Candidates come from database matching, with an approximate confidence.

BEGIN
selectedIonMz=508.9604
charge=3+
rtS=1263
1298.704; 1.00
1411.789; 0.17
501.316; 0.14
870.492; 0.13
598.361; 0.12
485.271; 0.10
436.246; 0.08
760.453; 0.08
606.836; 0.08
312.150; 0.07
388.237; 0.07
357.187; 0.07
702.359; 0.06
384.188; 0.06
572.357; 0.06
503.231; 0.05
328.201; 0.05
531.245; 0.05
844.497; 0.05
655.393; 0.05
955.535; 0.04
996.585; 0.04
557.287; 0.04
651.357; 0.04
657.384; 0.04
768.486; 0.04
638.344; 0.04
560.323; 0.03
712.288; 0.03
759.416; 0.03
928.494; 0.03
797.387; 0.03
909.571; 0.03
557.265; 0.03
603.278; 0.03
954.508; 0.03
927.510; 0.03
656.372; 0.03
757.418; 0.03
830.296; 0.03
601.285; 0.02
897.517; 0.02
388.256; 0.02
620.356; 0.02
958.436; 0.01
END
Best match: LLSEKGELGPIAAAR [confident]
Molecular formula: C67H117N19O21
Calculated mass: 1523.8671 Da
Bond coverage: 8 of 14
Order not shown by the fragments: S3-G6, A12-R15
Fragment ions: 328.201 y7^2; 388.237 y4; 501.316 y5; 560.323 b11-18^2; 598.361 y6; 655.393 y7; 757.418 b7; 768.486 y8; 870.492 b8; 897.517 y9; 927.510 b9; 1298.704 y13; 1411.789 y14

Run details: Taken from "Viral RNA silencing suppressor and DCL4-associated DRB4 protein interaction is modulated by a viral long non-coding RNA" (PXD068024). The biological source of the sample is Nicotiana benthamiana. Experimental condition: material: leaf; treatment: TurboID-EYFP-p14 (bait); extract: streptavidin enrichment of biotinylated proteins; dose: 200 µM biotin; time: 40 h post-infiltration plus 6 h biotin; method: timsTOF Pro 2, DDA. The digesting enzyme was trypsin.